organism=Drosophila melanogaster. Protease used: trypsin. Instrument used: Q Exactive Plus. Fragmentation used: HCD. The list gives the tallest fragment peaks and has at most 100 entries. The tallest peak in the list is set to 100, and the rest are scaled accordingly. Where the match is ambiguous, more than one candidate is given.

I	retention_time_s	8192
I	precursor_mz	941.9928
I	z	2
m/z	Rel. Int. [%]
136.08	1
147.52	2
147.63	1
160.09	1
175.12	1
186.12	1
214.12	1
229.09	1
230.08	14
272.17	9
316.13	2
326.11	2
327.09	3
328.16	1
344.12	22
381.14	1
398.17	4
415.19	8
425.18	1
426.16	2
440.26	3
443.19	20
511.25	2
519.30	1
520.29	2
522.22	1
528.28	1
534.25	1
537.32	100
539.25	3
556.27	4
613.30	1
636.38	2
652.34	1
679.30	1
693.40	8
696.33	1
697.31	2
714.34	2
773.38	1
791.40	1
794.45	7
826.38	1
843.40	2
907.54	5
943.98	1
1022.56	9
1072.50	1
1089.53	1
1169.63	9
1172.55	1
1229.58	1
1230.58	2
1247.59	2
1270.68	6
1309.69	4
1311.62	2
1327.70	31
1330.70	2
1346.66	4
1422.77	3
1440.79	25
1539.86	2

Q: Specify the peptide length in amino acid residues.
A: The peptide is 18 residues long.

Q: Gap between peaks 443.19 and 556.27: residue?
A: The spacing comes out at 113.08. That corresponds to leucine or isoleucine (L/I), residue mass 113.08.

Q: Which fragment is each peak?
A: 175.12 [y1], 272.17 [y2], 440.26 [y4], 537.32 [y5], 636.38 [y6], 693.40 [y7], 794.45 [y8], 907.54 [y9], 1022.56 [y10], 1169.63 [y11], 1270.68 [y12], 1327.70 [y13], 1440.79 [y14], 1539.86 [y15], 230.08 [b2], 344.12 [b3], 443.19 [b4], 556.27 [b5], 613.30 [b6], 714.34 [b7], 1089.53 [b10], 1247.59 [b12], 1346.66 [b13], 520.29 [y5-NH3], 1309.69 [y13-H2O], 1422.77 [y14-H2O], 326.11 [b3-H2O], 327.09 [b3-NH3], 425.18 [b4-H2O], 426.16 [b4-NH3], 539.25 [b5-NH3], 696.33 [b7-H2O], 697.31 [b7-NH3], 843.40 [b8-H2O], 1072.50 [b10-NH3], 1229.58 [b12-H2O], 316.13 [a3], 415.19 [a4], 528.28 [a5], 186.12 [int NV-CO], 214.12 [int NV], 229.09 [int NN], 328.16 [int NNV], 1230.58 [b12-H2O isotope]

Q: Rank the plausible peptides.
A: DNNVLGTFDLTGVPPAPR
Est. probability: 0.99

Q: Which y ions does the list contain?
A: y1, y2, y4, y5, y6, y7, y8, y9, y10, y11, y12, y13, y14 and y15.

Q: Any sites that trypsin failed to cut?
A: Missed cleavages: none.

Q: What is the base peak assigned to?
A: The ion y5 gives the peak at m/z 537.32; it corresponds to the last 5 residues (PPAPR), charge 1+.

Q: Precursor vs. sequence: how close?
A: m/z (calc) = 941.9865; error = +6.7 ppm.